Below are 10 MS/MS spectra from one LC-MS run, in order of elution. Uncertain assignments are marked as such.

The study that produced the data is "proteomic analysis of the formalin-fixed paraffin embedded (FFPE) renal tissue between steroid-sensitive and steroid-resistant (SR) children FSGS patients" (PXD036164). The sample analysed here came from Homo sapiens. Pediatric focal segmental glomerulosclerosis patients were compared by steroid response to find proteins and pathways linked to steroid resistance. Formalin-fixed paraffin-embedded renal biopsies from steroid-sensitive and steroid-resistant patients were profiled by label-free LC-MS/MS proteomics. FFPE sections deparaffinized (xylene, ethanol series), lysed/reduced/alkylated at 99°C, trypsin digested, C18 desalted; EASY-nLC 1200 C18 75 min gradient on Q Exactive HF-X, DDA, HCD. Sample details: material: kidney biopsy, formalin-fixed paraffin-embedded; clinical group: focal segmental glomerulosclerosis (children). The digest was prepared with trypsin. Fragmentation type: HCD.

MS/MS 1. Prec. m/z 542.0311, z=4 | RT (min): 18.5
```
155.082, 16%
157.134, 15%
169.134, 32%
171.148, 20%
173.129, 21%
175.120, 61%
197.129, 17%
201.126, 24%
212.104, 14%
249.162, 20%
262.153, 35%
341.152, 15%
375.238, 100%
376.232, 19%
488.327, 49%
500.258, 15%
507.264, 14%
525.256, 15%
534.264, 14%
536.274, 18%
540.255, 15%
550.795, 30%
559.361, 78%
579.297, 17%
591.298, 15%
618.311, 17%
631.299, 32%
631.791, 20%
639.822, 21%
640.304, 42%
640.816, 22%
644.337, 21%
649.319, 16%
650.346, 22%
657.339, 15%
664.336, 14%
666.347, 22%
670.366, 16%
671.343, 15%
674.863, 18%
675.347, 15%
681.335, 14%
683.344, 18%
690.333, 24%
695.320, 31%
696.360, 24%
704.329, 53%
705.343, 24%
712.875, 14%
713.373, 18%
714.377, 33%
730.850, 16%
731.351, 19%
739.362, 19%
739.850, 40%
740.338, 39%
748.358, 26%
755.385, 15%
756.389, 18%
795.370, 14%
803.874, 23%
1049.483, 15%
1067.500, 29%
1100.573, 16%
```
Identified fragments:
y1: 175.120
y2: 262.153
y3: 375.238
y4: 488.327
y5: 559.361
b6: 714.377
b9: 1067.500
b9²⁺: 534.264
b11²⁺: 640.304
b12²⁺: 704.329
b13²⁺: 739.850
b14²⁺: 803.874
b18³⁺: 664.336
b6-H2O: 696.360
b9-H2O: 1049.483
b9-H2O²⁺: 525.256
b11-H2O²⁺: 631.299
b11-NH3²⁺: 631.791
b12-H2O²⁺: 695.320
b13-H2O²⁺: 730.850
b14-NH3²⁺: 795.370
internal LS-CO: 173.129
internal LS: 201.126
b13-H2O²⁺ 13C: 731.351
Best hit: EAEK[Methyl]LESEHPDQAQAILSR
Est. probability: 40%
Lower-ranked matches: E[Methyl]AEKLESEHPDQAQAILSR (confidence 15%); EAE[Methyl]KLESEHPDQAQAILSR (confidence 15%); EAEKLE[Methyl]SEHPDQAQAILSR (confidence 15%)
The doubt is over which residue is modified.
Source protein: Spectrin beta chain, non-erythrocytic 1 (SPTBN1, Q01082) | Position in protein: 1018-1036 | Neutral mass: 2164.095 Da

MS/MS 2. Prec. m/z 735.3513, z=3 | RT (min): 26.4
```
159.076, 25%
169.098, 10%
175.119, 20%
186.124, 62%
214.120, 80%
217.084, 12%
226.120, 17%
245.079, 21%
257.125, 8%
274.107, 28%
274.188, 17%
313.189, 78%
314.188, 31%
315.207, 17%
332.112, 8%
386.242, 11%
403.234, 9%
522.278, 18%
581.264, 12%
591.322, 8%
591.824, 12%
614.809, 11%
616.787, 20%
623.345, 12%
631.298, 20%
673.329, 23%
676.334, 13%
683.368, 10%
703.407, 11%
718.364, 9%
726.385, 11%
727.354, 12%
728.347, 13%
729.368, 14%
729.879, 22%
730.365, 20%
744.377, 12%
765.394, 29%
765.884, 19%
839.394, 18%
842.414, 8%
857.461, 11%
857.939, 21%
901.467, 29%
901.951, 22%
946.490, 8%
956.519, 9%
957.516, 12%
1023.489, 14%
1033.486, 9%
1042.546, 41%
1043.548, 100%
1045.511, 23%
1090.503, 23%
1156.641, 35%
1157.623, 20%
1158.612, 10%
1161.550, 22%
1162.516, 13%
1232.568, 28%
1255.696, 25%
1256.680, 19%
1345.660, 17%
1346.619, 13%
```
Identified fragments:
y1: 175.119
y2: 274.188
y3: 403.234
y6: 676.334
y7: 839.394
y8: 1033.486
y9: 1090.503
y10: 1161.550
y10²⁺: 581.264
y11: 1232.568
y11²⁺: 616.787
y12: 1345.660
y12²⁺: 673.329
y13²⁺: 729.879
y14²⁺: 765.394
y16²⁺: 857.939
y17²⁺: 901.467
y19²⁺: 1023.489
b2: 159.076
b3: 274.107
internal GQA: 257.125
internal QAL: 313.189
internal DES: 332.112
Best hit: SADESGQALLAAGH[Carbamidomethyl]YASDEVR
Est. probability: 90%
Elemental formula: C91H142N28O36 | Share of listed intensity explained: 37% | Source protein: Spectrin alpha chain, non-erythrocytic 1 (SPTAN1, Q13813) | Position in protein: 419-439 | Neutral mass: 2203.032 Da

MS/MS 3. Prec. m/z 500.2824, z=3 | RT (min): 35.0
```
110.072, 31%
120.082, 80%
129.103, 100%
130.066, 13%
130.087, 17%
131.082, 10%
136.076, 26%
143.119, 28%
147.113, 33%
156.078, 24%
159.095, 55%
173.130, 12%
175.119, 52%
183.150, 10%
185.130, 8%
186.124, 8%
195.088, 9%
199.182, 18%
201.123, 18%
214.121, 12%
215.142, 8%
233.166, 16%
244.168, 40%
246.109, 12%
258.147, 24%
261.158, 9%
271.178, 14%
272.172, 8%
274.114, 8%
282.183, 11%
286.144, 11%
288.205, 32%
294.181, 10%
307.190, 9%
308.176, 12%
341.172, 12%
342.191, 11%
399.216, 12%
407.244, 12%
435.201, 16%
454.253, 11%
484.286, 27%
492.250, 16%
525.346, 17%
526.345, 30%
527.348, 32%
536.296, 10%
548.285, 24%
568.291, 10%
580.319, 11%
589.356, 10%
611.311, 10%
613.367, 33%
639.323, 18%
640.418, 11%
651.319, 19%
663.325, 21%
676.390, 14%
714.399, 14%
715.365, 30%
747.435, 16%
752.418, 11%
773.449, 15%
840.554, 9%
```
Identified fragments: none
Best hit: none found
Neutral mass: 1497.825 Da

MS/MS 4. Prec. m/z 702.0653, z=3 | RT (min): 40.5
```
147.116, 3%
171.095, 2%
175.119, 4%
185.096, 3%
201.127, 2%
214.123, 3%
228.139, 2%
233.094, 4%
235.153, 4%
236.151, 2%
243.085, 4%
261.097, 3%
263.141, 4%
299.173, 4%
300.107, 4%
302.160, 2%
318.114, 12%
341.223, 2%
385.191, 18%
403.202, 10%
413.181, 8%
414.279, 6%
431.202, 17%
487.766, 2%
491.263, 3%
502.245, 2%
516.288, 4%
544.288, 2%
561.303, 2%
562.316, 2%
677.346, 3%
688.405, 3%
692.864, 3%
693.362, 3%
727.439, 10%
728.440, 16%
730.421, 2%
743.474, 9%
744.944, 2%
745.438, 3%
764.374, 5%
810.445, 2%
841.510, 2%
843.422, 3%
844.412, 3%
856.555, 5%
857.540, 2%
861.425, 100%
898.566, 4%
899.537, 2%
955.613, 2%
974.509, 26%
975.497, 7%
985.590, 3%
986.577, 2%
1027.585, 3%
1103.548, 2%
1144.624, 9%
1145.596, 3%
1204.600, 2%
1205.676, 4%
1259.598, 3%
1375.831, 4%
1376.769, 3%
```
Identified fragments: none
Best hit: no reliable match
Neutral mass: 2103.174 Da

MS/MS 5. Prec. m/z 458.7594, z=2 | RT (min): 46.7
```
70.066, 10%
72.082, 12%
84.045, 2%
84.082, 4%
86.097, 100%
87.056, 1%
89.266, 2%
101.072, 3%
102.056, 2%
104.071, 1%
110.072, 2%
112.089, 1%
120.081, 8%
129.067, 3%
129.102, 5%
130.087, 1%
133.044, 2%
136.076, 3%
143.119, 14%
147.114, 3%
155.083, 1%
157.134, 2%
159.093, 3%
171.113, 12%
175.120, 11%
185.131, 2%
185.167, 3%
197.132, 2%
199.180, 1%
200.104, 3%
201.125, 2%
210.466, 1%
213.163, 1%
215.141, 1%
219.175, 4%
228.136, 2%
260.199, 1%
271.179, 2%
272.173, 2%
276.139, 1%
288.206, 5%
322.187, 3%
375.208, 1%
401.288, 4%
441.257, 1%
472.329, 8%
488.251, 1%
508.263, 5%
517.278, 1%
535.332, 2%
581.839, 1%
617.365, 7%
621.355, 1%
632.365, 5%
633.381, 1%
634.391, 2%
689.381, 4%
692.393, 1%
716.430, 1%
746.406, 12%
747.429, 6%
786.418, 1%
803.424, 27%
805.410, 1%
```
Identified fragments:
y1: 175.120
y2: 288.206
y3: 401.288
y4: 472.329
y5: 632.365
y6: 689.381
y7: 746.406
y8: 803.424
b2: 171.113
b3: 228.136
y2-NH3: 271.179
a2: 143.119
internal AL-CO: 157.134
internal AL: 185.131
imm L/I: 86.097
imm R-NH3: 112.089
imm C(cam): 133.044
Best hit: LGGGC[Carbamidomethyl]ALLR
Est. probability: 99%
Elemental formula: C38H69N13O11S | Share of listed intensity explained: 63% | Source protein: 60 kDa heat shock protein, mitochondrial (HSPD1, P10809) | Position in protein: 438-446 | Neutral mass: 915.504 Da

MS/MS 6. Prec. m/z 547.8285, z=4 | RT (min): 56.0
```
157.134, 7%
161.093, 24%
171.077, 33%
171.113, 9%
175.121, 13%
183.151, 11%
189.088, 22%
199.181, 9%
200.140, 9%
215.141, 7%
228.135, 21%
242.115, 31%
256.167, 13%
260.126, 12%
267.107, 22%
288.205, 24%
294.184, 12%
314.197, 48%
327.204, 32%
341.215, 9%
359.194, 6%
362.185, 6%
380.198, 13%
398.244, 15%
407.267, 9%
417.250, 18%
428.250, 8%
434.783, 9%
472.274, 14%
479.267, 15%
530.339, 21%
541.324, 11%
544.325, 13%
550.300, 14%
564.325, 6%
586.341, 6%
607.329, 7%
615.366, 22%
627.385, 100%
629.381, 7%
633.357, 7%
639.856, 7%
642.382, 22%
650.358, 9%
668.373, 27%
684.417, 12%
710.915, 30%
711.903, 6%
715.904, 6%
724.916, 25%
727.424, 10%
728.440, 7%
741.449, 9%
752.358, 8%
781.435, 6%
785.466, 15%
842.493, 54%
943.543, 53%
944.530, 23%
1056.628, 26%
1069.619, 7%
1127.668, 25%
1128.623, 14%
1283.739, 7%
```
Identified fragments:
y1: 175.121
y2: 288.205
y3: 417.250
y4: 530.339
y5: 627.385
y5²⁺: 314.197
y12²⁺: 684.417
b2: 267.107
b3: 380.198
b4: 479.267
b5: 607.329
b11²⁺: 639.856
b12²⁺: 668.373
b13²⁺: 724.916
b3-H2O: 362.185
b13-H2O²⁺: 715.904
Best hit: HEIVQTLSLK[Methyl]DGLIPLEIR
Est. probability: 65%
Lower-ranked matches: HEIVQTLSLKD[Methyl]GLIPLEIR (confidence 20%); another sequence or form (confidence 15%)
The doubt is over which residue is modified.
Source protein: Methanethiol oxidase (SELENBP1, Q13228) | Position in protein: 236-254 | Neutral mass: 2187.285 Da

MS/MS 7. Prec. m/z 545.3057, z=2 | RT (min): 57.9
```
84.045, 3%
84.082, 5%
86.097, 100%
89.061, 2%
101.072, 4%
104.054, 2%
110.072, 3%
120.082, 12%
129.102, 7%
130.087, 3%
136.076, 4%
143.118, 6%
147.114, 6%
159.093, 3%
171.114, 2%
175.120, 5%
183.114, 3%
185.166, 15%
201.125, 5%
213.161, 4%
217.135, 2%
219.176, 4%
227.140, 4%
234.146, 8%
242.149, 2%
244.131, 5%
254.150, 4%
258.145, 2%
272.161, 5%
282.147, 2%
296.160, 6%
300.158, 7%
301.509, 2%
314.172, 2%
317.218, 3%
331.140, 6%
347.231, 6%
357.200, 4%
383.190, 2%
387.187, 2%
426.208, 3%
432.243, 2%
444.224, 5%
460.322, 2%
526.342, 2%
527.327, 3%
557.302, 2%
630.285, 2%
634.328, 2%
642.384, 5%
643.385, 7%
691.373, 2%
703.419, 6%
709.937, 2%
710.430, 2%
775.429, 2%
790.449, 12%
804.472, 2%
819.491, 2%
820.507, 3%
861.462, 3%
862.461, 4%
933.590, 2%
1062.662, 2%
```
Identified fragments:
y1: 147.114
y2: 234.146
y3: 347.231
y4: 460.322
y6: 703.419
y7: 790.449
b3: 300.158
b4: 387.187
b6: 630.285
y1-H2O: 129.102
y1-NH3: 130.087
b3-H2O: 282.147
a3: 272.161
internal LS-H2O: 183.114
internal LS: 201.125
internal LSG: 258.145
internal SGW: 331.140
internal LSGW: 444.224
imm K-NH3: 84.082
imm L/I: 86.097
imm W: 159.093
Best hit: [Formyl]-GTLSGWILSK
Est. probability: 85%
Lower-ranked matches: another sequence or form (confidence 15%)
Elemental formula: C50H80N12O15 | Share of listed intensity explained: 57% | Source protein: Calnexin (CANX, P27824) | Position in protein: 78-87 | Neutral mass: 1088.597 Da

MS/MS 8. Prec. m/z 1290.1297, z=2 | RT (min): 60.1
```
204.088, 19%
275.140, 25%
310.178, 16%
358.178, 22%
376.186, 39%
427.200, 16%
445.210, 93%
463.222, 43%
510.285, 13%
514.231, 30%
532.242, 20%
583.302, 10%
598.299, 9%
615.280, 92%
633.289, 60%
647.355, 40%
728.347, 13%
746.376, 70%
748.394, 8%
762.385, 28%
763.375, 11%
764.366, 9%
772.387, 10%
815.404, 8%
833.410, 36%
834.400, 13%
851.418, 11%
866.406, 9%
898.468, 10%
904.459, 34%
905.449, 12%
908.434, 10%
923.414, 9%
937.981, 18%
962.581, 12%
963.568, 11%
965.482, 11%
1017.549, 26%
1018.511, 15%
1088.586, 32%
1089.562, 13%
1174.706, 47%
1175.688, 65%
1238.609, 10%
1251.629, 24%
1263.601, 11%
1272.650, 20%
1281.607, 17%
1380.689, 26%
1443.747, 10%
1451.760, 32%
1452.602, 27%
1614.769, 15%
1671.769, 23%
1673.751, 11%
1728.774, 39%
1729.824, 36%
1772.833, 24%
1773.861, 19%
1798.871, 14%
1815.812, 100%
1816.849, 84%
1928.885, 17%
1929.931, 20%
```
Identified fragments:
y2: 310.178
y4: 510.285
y5: 647.355
y6: 762.385
y7: 833.410
y8: 904.459
y9: 1017.549
y10: 1088.586
y11: 1251.629
y12: 1380.689
y14: 1614.769
y15: 1671.769
b2: 275.140
b3: 376.186
b4: 463.222
b8: 851.418
b9: 908.434
y7-H2O: 815.404
b3-H2O: 358.178
b4-H2O: 445.210
b5-H2O: 532.242
b6-H2O: 633.289
b7-H2O: 746.376
prec-NH3²⁺: 1281.607
Best hit: [Formyl]-VFTSSTISGGYAEYALAADHTVYK
Est. probability: 90%
Elemental formula: C117H171N27O39 | Share of listed intensity explained: 44% | Source protein: Quinone oxidoreductase (CRYZ, Q08257) | Position in protein: 93-116 | Neutral mass: 2578.245 Da

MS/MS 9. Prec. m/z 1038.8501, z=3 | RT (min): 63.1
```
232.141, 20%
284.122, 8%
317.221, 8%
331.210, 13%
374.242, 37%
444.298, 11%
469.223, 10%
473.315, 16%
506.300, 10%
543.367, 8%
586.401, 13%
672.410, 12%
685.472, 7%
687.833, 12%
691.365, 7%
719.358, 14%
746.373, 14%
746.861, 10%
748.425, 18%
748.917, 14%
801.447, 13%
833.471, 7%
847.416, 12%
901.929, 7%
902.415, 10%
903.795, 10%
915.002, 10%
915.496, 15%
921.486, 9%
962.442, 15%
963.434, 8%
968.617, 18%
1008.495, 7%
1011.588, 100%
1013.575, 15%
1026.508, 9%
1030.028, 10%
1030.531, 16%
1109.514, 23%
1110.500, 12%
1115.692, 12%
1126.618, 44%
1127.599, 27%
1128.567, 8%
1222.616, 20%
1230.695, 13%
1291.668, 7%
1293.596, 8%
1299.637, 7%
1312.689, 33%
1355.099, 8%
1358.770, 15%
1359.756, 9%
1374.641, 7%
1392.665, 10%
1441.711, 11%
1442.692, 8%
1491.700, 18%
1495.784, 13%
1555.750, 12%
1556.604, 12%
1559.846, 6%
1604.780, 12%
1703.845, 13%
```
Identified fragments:
y2: 232.141
y3: 331.210
y4: 444.298
y5: 543.367
y6: 672.410
y7: 801.447
y9: 1011.588
y9²⁺: 506.300
y10: 1126.618
y11: 1312.689
y12: 1441.711
y13: 1555.750
b9: 1026.508
b11: 1222.616
b16²⁺: 901.929
b24²⁺: 1392.665
y22-NH3²⁺: 1293.596
b3-H2O: 284.122
b9-H2O: 1008.495
b12-H2O: 1291.668
Best hit: ATEPLPK[Methyl]DC[Carbamidomethyl]PVSSYNEWDPLEEVIVGR
Est. probability: 65%
Lower-ranked matches: ATEPLPKD[Methyl]C[Carbamidomethyl]PVSSYNEWDPLEEVIVGR (confidence 15%); another sequence or form (confidence 20%)
The doubt is over which residue is modified.
Neutral mass: 3113.528 Da

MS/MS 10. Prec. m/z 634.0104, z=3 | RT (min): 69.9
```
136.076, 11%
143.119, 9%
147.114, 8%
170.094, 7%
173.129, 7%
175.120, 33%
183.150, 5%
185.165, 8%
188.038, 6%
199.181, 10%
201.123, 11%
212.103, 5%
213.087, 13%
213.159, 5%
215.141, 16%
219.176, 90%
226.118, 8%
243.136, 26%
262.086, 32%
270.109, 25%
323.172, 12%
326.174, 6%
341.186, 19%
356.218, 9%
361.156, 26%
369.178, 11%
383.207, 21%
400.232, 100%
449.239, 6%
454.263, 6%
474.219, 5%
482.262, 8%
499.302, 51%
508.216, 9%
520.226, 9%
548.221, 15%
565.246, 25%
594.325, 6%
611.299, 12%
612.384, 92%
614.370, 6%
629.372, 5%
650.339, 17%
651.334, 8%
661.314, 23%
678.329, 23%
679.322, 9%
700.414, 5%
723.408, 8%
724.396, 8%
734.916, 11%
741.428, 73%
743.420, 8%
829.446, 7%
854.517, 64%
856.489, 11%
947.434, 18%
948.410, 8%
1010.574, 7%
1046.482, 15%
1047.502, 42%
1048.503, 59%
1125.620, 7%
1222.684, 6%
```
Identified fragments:
y1: 175.120
y3: 400.232
y4: 499.302
y5: 612.384
y6: 741.428
y7: 854.517
y10: 1125.620
y11: 1222.684
b2: 262.086
b3: 361.156
b5: 565.246
b6: 678.329
b9: 947.434
y3-NH3: 383.207
y6-H2O: 723.408
y6-NH3: 724.396
a6: 650.339
internal VL-CO: 185.165
internal PD: 213.087
internal VL: 213.159
internal LE-CO: 215.141
internal PQ: 226.118
internal LE: 243.136
internal PDG: 270.109
internal IPD: 326.174
internal LEL: 356.218
internal PDGV: 369.178
internal PDGVL: 482.262
Best hit: [Carbamidomethyl]-GM[Oxidation]VFGIPDGVLELVPQR
Est. probability: 85%
Lower-ranked matches: another sequence or form (confidence 15%)
Elemental formula: C85H138N22O25S | Share of listed intensity explained: 60% | Source protein: Basement membrane-specific heparan sulfate proteoglycan core protein (HSPG2, P98160) | Position in protein: 486-502 | Neutral mass: 1899.009 Da